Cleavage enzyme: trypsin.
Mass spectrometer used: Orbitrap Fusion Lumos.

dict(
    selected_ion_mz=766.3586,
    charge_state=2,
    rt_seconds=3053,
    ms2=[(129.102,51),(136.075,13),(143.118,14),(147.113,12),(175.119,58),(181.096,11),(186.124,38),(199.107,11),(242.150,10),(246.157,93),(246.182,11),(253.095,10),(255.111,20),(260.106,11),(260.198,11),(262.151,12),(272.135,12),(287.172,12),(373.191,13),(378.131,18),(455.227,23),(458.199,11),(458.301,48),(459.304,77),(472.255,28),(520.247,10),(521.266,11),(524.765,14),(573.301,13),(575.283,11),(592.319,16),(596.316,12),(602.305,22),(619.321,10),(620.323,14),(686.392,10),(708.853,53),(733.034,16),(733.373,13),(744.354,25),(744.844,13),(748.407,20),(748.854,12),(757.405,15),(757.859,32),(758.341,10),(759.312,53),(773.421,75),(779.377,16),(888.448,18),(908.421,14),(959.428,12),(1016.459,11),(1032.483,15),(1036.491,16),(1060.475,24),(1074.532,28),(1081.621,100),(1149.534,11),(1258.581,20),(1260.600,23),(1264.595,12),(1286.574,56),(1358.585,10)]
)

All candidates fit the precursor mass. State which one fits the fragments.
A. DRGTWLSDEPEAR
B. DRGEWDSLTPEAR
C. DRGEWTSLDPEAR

B, peptide DRGEWDSLTPEAR.

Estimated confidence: confident
Peak labels: 246.157 y_2, 773.421 y_7, 175.119 y_1, 1286.574 b_11, 708.853 y_12^2, 759.312 b_6, 757.859 parent-NH3^2, 1074.532 y_9, 472.255 y_4, 1060.475 b_9, 455.227 y_4-NH3, 1260.600 y_11, 255.111 b_2-NH3, 1258.581 a_11, 888.448 y_8, 1032.483 a_9, 573.301 y_5, 272.135 b_2, 959.428 b_8, 181.096 int. TP-H2O, 199.107 int. TP, 458.199 b_4, 686.392 y_6